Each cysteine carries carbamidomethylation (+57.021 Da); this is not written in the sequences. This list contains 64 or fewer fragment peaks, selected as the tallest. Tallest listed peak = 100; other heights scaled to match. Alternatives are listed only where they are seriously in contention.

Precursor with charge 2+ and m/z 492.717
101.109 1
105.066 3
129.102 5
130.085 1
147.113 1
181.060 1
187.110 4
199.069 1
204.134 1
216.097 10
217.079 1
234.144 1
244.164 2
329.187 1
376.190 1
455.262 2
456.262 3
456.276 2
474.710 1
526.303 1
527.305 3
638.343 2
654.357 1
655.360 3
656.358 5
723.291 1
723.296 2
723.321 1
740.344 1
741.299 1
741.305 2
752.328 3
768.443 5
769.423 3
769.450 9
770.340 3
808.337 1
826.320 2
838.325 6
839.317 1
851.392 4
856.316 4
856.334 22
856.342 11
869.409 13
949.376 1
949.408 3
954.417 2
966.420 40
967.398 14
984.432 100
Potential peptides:
1. DVAAEAGVSK + a calcium ion in place of two protons (+37.947 Da) (site open) - 0.35
Annotation:
984.432: precursor
869.409: y9
838.325: b9
129.102: y1-H2O
187.110: a2
851.392: y9-H2O
752.328: y8-H2O
770.340: y8
147.113: y1
234.144: y2
130.085: y1-NH3

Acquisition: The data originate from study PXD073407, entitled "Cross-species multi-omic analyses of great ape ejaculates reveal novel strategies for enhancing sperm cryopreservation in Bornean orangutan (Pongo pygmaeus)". Species in the dataset: Pan troglodytes and Pongo pygmaeus. Recorded for this sample: material: seminal plasma. Proteins were cut into peptides with trypsin. These spectra were measured on Orbitrap Fusion.